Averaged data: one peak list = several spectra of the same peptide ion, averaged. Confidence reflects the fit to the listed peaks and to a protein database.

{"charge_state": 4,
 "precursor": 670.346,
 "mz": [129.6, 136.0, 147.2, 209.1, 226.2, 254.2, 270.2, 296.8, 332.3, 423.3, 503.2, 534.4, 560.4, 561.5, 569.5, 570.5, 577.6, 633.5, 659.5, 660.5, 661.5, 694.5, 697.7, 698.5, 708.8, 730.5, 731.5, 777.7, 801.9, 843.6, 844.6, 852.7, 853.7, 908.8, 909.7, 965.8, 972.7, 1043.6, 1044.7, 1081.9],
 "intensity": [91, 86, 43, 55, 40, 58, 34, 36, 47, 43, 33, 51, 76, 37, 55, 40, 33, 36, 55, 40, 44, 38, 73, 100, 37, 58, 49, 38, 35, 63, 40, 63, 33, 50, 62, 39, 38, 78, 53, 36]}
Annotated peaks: y1 +K (147.2), y3 +YL (423.3), y4 +H (560.4), y5 +V (659.5), y6 +A (730.5), y7 +L (843.6), y8 +E (972.7), y9 +A (1043.6), b5(2+) (296.8), b6(2+) +A (332.3), Y immonium (136.0), y4 isotope (561.5), y7 isotope (844.6), y9 isotope (1044.7)
Possible identities:
  NKPDHALVEM(+15.99)ADGLQAELAVHYLK [99%]
PTMs: oxidation on M10 | Molecular formula: C118H188N32O37S | Calculated mass: 2677.3534 Da | Bond coverage: 10 of 23 | Order not shown by the fragments: N1-H5, L7-Q15, Y22-L23

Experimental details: Taxonomy: Zea mays. Fragmented using HCD. The fragment scans are low resolution (about ±0.5 m/z).